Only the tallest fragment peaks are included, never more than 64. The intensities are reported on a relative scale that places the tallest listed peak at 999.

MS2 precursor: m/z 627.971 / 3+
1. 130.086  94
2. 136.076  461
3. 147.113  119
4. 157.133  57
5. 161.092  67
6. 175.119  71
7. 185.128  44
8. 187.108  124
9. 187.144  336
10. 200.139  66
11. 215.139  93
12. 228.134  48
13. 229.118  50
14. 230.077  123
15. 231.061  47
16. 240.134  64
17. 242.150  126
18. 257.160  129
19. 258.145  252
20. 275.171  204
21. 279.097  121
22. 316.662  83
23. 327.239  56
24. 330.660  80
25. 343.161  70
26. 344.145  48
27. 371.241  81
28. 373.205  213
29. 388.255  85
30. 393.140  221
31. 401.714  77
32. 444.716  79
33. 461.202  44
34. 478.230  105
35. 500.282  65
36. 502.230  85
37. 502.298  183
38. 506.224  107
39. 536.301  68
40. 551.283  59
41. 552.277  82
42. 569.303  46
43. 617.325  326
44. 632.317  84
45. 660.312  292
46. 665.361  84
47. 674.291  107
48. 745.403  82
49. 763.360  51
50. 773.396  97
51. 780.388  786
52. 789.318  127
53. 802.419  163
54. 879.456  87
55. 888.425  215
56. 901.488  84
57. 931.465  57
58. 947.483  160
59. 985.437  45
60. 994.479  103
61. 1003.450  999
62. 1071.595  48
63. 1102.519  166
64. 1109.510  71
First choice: TLREC(cam)LDDVYDNIQK (very strong, 99%)
Molecular formula: C79H128N22O29S
Cleavages seen: 13 of 14
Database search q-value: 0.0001
Source protein: Type II secretion system F domain-containing protein (Cthe_1105, A3DEF8)
Position in protein: 98-112
Species: Acetivibrio thermocellus
Order not fixed by the main ion series: T1-L2
Ion assignments:
1. 130.086  94 (y1-NH3)
2. 136.076  461 (Imm-Y)
3. 147.113  119 (y1)
4. 157.133  57 (unknown)
5. 161.092  67 (unknown)
6. 175.119  71 (unknown)
7. 185.128  44 (unknown)
8. 187.108  124 (unknown)
9. 187.144  336 (a2)
10. 200.139  66 (int(NI-CO))
11. 215.139  93 (b2)
12. 228.134  48 (int(NI))
13. 229.118  50 (int(LD))
14. 230.077  123 (int(DN))
15. 231.061  47 (int(DD))
16. 240.134  64 (unknown)
17. 242.150  126 (int(IQ))
18. 257.160  129 (y2-H2O)
19. 258.145  252 (y2-NH3)
20. 275.171  204 (y2)
21. 279.097  121 (int(YD))
22. 316.662  83 (unknown)
23. 327.239  56 (unknown)
24. 330.660  80 (b5++)
25. 343.161  70 (int(DNI))
26. 344.145  48 (int(LDD))
27. 371.241  81 (b3)
28. 373.205  213 (unknown)
29. 388.255  85 (y3)
30. 393.140  221 (int(YDN))
31. 401.714  77 (unknown)
32. 444.716  79 (b7++)
33. 461.202  44 (unknown)
34. 478.230  105 (unknown)
35. 500.282  65 (b4)
36. 502.230  85 (b8++)
37. 502.298  183 (y4)
38. 506.224  107 (int(YDNI))
39. 536.301  68 (unknown)
40. 551.283  59 (unknown)
41. 552.277  82 (unknown)
42. 569.303  46 (unknown)
43. 617.325  326 (y5)
44. 632.317  84 (a5)
45. 660.312  292 (b5)
46. 665.361  84 (unknown)
47. 674.291  107 (unknown)
48. 745.403  82 (a6)
49. 763.360  51 (y6-NH3)
50. 773.396  97 (b6)
51. 780.388  786 (y6)
52. 789.318  127 (unknown)
53. 802.419  163 (unknown)
54. 879.456  87 (y7)
55. 888.425  215 (b7)
56. 901.488  84 (unknown)
57. 931.465  57 (unknown)
58. 947.483  160 (unknown)
59. 985.437  45 (b8-H2O)
60. 994.479  103 (y8)
61. 1003.450  999 (b8)
62. 1071.595  48 (unknown)
63. 1102.519  166 (b9)
64. 1109.510  71 (y9)

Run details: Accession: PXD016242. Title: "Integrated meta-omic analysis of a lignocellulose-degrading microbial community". Experimental condition: organism: SEM1b microbial consortium (Ruminiclostridium thermocellum, Coprothermobacter proteolyticus, Methanothermobacter thermautotrophicus and others); material: cells from culture; medium: spruce cellulose medium; time: 13 h. Enzyme: trypsin. Instrument: Q Exactive; fragmentation: HCD.